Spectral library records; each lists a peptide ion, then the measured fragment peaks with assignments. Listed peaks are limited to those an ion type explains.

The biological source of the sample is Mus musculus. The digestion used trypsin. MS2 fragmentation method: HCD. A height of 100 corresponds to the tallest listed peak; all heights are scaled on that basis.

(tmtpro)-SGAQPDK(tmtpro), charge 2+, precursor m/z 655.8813
305.214[18] <tag ion>
392.247[16] <b1>
431.257[5] <b2-H2O>
449.269[4] <b2>
451.320[57] <y1>
492.312[8] <a3>
520.306[26] <b3>
566.347[5] <y2>
620.370[16] <a4>
646.882[4] <prec-H2O++>
647.374[11] <prec-NH3++>
648.365[82] <b4>
663.400[100] <y3>
774.432[7] <y4-NH3>
791.458[8] <y4>
860.445[34] <b6>
862.498[6] <y5>
919.518[15] <y6>
Confidence: 99%

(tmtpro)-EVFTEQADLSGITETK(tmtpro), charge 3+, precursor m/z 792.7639
120.081[18] <imm F>
145.061[19] <int(SG)>
203.102[10] <int(TE-CO)>
231.098[18] <int(TE)>
305.215[20] <tag ion>
315.131[22] <int(QAD)>
434.258[22] <b1>
451.320[100] <y1>
533.326[31] <b2>
552.368[75] <y2>
663.401[11] <y3-H2O>
680.395[61] <b3>
681.409[35] <y3>
763.434[20] <b4-H2O>
764.442[24] <y4-H2O>
781.442[54] <b4>
782.460[93] <y4>
895.539[10] <y5>
910.486[63] <b5>
952.570[21] <y6>
1038.543[16] <b6>
1039.602[14] <y7>
1109.586[22] <b7>
1224.610[63] <b8>
Confidence: 99%

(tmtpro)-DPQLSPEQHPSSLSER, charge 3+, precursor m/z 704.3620
110.071[48] <imm H>
175.119[16] <y1>
199.108[4] <int(PE-CO)>
226.119[12] <int(PQ)>
227.102[8] <int(PE)>
235.119[3] <int(HP)>
244.129[7] <y4-NH3++>
339.203[4] <int(PQL)>
355.161[13] <int(PEQ)>
391.194[4] <y3>
420.244[41] <b1>
426.235[3] <int(PQLS)>
447.725[3] <y8-H2O++>
456.730[5] <y8++>
591.310[4] <y5>
617.360[3] <a3>
633.807[10] <y11++>
645.357[38] <b3>
668.849[3] <b9++>
677.323[4] <y12++>
678.341[9] <y6>
730.445[5] <a4>
757.384[5] <y7-H2O>
758.373[4] <y7-NH3>
758.439[17] <b4>
775.394[100] <y7>
817.477[3] <a5>
827.462[8] <b5-H2O>
845.471[27] <b5>
846.418[5] <y15++>
846.922[7] <y15++ iso1>
912.453[20] <y8>
1023.488[3] <y9-NH3>
1040.516[7] <y9>
1071.568[7] <b7>
1169.555[4] <y10>
1199.625[8] <b8>
1266.608[23] <y11>
1353.639[9] <y12>
1466.724[3] <y13>
Confidence: 99%

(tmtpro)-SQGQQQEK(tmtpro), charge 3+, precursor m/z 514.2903
186.087[29] <int(QG)>
257.125[9] <int(QQ)>
281.681[10] <y2-H2O++>
305.214[28] <tag ion>
345.711[10] <y3-H2O++>
392.247[53] <b1>
409.740[9] <y4-H2O++>
451.321[100] <y1>
492.312[12] <a2>
502.295[13] <b2-H2O>
520.306[65] <b2>
560.301[16] <b3-NH3>
562.353[21] <y2-H2O>
577.328[59] <b3>
580.364[74] <y2>
677.392[20] <a4>
691.395[25] <y3-NH3>
705.387[62] <b4>
708.421[30] <y3>
819.452[11] <y4-NH3>
833.447[14] <b5>
Confidence: 99%